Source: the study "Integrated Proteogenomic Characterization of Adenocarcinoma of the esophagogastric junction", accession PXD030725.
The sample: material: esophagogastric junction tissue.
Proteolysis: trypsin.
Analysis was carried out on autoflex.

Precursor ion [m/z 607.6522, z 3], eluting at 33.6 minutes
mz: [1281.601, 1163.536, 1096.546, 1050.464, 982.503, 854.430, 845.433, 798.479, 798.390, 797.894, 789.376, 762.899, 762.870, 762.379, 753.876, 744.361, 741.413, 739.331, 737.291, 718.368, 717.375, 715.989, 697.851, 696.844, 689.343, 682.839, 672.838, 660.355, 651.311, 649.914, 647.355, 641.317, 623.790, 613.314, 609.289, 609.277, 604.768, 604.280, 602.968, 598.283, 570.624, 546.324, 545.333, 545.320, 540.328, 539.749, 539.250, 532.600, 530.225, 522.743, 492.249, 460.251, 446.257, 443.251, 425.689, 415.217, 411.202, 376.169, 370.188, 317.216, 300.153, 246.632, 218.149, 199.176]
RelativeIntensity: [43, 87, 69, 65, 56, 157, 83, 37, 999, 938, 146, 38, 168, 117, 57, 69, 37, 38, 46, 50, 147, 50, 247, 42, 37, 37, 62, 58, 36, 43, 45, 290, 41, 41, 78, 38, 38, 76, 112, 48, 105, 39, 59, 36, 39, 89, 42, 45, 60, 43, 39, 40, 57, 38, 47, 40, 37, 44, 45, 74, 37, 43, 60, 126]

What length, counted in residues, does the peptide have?
It has 17 residues.

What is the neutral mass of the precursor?
M = (m/z − 1.00728) × 3 = 1819.935 Da.

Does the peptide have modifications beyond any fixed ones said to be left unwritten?
No reportable modification.

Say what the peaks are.
m/z 218.149: y2
m/z 300.153: EIG internal
m/z 317.216: y3
m/z 415.217: y4-NH3
m/z 545.333: y5
m/z 604.280: y11-NH3++
m/z 641.317: y12++
m/z 660.355: y6
m/z 689.343: y13-NH3++
m/z 697.851: y13++
m/z 717.375: y7
m/z 744.361: b14-NH3++
m/z 753.876: y14-NH3++
m/z 762.379: y14++
m/z 789.376: y15-NH3++
m/z 797.894: y15++
m/z 798.390: y15++ isotope
m/z 845.433: y8
m/z 854.430: y16++
m/z 982.503: y9
m/z 1096.546: y10
m/z 1281.601: y12

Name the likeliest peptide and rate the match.
IIAEIGQNHQGDLDVAK
ID confidence: secure, 99%
Lower-ranked matches: nothing close